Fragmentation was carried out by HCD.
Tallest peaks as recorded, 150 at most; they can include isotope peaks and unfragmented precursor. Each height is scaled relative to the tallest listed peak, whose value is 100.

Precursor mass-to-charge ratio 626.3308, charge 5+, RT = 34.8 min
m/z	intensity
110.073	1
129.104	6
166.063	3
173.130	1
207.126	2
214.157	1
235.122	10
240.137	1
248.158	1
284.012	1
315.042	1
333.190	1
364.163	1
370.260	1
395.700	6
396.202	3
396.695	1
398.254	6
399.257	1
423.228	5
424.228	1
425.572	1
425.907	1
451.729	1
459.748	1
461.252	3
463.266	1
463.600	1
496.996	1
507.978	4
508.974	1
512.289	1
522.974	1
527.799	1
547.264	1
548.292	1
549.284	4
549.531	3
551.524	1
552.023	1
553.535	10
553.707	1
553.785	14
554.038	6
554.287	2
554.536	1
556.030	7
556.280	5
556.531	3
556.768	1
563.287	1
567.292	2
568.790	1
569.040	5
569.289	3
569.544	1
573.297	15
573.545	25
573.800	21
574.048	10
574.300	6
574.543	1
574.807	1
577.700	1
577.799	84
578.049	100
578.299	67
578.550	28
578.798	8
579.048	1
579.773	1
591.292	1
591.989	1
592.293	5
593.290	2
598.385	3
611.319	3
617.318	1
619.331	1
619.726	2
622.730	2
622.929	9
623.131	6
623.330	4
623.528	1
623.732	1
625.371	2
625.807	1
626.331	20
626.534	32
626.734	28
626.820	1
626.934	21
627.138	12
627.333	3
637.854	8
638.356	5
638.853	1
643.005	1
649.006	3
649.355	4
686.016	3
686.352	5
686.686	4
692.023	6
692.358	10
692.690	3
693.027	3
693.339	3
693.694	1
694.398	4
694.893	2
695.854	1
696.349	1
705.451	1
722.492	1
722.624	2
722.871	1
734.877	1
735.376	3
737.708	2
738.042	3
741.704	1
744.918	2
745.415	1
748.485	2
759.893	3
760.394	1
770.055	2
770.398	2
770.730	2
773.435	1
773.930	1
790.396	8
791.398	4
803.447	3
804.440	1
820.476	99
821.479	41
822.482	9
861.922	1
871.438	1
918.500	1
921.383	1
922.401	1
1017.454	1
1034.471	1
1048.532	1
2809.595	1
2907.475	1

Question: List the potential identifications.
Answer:
1) RQIPPLDPHENGNNGTIKVEKPTMQASR 99%

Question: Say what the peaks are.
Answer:
110.073	immonium H
248.158	b4++
333.190	y3+
364.163	internal-PHE
370.260	a3+
395.700	y7++
396.202	y7++ M+1
398.254	b3+
399.257	b3+ M+1
423.228	internal-PPLD
424.228	internal-PPLD M+1
425.572	y11+++
425.907	y11+++ M+1
459.748	y8++
461.252	y4+
463.266	y12+++
463.600	y12+++ M+1
527.799	b9++
573.800	y10++
574.300	y10++ M+1
574.807	y10++ M+2
591.989	y16+++
592.293	y5+
622.730	precursor-H2O^5
622.929	precursor-NH3^5
623.131	precursor-NH3^5 M+1
623.330	precursor-NH3^5 M+2
623.528	precursor-NH3^5 M+3
626.331	precursor^5
626.534	precursor^5 M+1
626.734	precursor^5 M+2
626.934	precursor^5 M+3
637.854	y11++
638.356	y11++ M+1
638.853	y11++ M+2
649.006	y18+++
692.023	y19+++
692.358	y19+++ M+1
692.690	y19+++ M+2
693.027	y19+++ M+3
693.339	y6+
694.398	y12++
705.451	b6+
734.877	b13++
737.708	y20+++
738.042	y20+++ M+1
744.918	y13++
745.415	y13++ M+1
770.055	y21+++
773.435	y14++
790.396	y7+
791.398	y7+ M+1
803.447	b7-NH3+
820.476	b7+
821.479	b7+ M+1
822.482	b7+ M+2
861.922	b16-H2O++
918.500	y8+

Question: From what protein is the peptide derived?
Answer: Ras-related protein Rab-31 (RAB31, Q13636), residues 165 to 192.

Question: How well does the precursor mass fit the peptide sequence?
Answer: m/z (calc) = 626.3271; error = +5.9 ppm.

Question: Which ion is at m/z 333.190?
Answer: The m/z 333.190 peak is y3+, meaning the last 3 residues (ASR), charge 1+.

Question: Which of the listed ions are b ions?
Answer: b3, b4, b6, b7, b9 and b13.